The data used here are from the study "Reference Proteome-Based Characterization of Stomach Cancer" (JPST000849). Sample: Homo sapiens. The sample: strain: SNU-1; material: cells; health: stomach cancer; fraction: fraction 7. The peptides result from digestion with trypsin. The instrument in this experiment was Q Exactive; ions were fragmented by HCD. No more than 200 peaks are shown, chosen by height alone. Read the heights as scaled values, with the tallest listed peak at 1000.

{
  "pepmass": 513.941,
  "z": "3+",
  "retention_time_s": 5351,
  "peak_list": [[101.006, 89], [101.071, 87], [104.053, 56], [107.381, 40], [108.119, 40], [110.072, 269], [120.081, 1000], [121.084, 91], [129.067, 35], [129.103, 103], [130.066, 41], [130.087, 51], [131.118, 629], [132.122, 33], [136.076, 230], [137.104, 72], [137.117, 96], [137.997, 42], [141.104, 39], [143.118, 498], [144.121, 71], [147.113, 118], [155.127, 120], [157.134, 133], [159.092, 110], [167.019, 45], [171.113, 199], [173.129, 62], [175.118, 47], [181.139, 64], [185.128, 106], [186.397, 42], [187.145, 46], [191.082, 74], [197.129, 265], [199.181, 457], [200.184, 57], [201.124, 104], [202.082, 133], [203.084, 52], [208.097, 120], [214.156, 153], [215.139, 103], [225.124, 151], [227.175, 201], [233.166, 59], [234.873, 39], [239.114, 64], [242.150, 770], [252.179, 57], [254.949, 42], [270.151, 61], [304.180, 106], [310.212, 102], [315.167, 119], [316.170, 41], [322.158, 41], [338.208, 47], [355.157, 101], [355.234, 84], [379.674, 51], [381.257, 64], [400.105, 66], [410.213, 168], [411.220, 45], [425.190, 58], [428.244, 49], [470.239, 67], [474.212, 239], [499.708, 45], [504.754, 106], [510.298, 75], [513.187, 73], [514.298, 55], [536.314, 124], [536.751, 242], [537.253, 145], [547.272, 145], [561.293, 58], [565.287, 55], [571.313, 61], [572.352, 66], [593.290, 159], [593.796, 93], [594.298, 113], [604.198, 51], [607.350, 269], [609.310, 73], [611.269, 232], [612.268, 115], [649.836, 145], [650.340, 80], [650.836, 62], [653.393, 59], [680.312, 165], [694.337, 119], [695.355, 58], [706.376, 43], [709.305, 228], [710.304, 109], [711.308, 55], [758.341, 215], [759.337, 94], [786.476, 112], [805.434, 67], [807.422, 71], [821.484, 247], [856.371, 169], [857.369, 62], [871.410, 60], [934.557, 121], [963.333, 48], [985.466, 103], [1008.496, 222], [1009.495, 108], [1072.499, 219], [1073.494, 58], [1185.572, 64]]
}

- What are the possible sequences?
  - LQLLSNLFHGM(+15.99)DK(+8.01), probability 99%

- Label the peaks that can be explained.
  y1 at 155.127; y2 at 270.151; y4 at 474.212; y5 at 611.269; y6 at 758.341; y6^2 at 379.674; y7 at 871.410; y8 at 985.466; y9 at 1072.499; y9^2 at 536.751; y10 at 1185.572; y10^2 at 593.290; y11^2 at 649.836; b2 at 242.150; b3 at 355.234; y1-H2O at 137.117; y4-CH4SO at 410.213; y5-CH4SO at 547.272; y6-CH4SO at 694.337; y7-CH4SO at 807.422; y9-CH4SO at 1008.496; y9-CH4SO^2 at 504.754; y10-CH4SO^2 at 561.293; b2-NH3 at 225.124; b3-NH3 at 338.208; a2 at 214.156; internal LSN at 315.167; immonium Q at 101.071; immonium M at 104.053; immonium H at 110.072; immonium F at 120.081; immonium F iso1 at 121.084; internal LSN iso1 at 316.170; y4-CH4SO iso1 at 411.220; y9^2 iso1 at 537.253; y10^2 iso1 at 593.796; y10^2 iso2 at 594.298; y5 iso1 at 612.268; y11^2 iso1 at 650.340; y11^2 iso2 at 650.836; y9-CH4SO iso1 at 1009.495; y9 iso1 at 1073.494